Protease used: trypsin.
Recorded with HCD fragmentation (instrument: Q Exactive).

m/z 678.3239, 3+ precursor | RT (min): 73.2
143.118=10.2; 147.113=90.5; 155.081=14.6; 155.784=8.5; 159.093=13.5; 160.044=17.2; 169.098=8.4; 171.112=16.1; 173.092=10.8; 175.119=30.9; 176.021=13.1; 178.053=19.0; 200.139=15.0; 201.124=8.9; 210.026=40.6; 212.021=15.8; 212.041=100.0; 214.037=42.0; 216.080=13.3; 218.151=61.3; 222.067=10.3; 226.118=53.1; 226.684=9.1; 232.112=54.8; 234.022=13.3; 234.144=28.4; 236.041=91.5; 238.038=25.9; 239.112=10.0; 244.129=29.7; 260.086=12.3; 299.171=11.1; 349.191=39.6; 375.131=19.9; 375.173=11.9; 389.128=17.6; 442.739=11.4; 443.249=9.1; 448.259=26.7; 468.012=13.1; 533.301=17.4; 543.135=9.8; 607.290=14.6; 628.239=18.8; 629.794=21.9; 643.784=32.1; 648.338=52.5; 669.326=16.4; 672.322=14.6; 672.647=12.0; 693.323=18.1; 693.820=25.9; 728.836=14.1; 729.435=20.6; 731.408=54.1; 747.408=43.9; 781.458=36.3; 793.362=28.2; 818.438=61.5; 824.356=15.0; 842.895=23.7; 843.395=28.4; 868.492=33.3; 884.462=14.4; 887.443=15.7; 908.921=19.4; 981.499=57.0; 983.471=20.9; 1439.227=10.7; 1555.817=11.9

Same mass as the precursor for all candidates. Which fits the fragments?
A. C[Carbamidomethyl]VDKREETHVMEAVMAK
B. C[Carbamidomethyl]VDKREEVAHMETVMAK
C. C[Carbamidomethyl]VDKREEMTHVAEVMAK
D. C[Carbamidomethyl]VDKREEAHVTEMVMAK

Choice C, C[Carbamidomethyl]VDKREEMTHVAEVMAK.

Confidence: very strong
Fragment assignments: 147.113 is y1, 200.139 is y2-H2O, 201.124 is y2-NH3, 218.151 is y2, 232.112 is a2, 349.191 is y3, 375.131 is b3, 442.739 is y8 2+, 448.259 is y4, 643.784 is b10 2+, 648.338 is y6, 672.322 is p-H2O 3+, 672.647 is p-NH3 3+, 693.323 is b11 2+, 693.820 is b11 2+ M+1, 728.836 is b12 2+, 747.408 is y7, 793.362 is b13 2+, 842.895 is b14 2+, 843.395 is b14 2+ M+1, 884.462 is y8, 887.443 is y15 2+
Another precursor seems to contribute: SGDEVSPAVEPLR [z=2] - 175.119 is y1, 260.086 is b3, 389.128 is b4, 781.458 is y7, 868.492 is y8